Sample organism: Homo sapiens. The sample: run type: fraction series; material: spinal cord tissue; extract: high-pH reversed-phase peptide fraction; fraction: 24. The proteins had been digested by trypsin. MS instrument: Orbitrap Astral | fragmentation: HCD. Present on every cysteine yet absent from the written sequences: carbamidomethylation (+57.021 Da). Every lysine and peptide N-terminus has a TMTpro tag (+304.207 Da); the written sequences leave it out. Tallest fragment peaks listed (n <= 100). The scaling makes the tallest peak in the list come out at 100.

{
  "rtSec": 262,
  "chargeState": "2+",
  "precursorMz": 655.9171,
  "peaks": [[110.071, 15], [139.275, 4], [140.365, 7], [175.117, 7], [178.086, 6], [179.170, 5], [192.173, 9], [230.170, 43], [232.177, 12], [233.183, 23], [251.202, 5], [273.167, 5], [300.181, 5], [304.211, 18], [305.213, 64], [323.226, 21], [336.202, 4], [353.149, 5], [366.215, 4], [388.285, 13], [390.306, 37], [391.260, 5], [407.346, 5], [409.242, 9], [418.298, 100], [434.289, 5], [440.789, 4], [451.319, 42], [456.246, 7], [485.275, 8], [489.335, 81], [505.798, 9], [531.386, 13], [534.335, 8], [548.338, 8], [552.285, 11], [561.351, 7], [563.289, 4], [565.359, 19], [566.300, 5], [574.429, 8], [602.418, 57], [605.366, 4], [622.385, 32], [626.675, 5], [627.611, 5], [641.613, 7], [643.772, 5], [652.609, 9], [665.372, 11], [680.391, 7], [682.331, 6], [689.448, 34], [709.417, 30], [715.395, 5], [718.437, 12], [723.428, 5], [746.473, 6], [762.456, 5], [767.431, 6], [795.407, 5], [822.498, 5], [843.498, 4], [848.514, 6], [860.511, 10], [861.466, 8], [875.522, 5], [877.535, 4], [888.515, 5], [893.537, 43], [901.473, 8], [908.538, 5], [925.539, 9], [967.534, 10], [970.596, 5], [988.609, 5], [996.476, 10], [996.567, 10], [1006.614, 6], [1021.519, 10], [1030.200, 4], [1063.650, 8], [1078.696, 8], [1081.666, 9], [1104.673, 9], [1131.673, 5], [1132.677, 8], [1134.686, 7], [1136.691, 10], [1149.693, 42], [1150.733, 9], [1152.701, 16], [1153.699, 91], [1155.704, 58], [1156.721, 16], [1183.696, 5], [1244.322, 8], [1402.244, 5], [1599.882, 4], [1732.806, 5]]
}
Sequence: IITGGNK - strong, 85%
Modified residues: only the fixed ones
Formula: C46[13C]14H105N11[15N]4O16
Precursor mass error: -1.4 ppm
Bonds covered: 5 of 6
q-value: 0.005
Taxon: Homo sapiens
Observed mass: 1309.820 Da
Stretches of unproven order: T3-G4
Fragment ions:
305.213 intact tag
390.306 a_1
418.298 b_1
434.289 y_1-17
451.319 y_1
531.386 b_2
548.338 y_2-17
565.359 y_2
605.366 y_3-17
622.385 y_3
689.448 b_4
746.473 b_5
843.498 b_6-17
860.511 b_6
875.522 y_6-18
893.537 y_6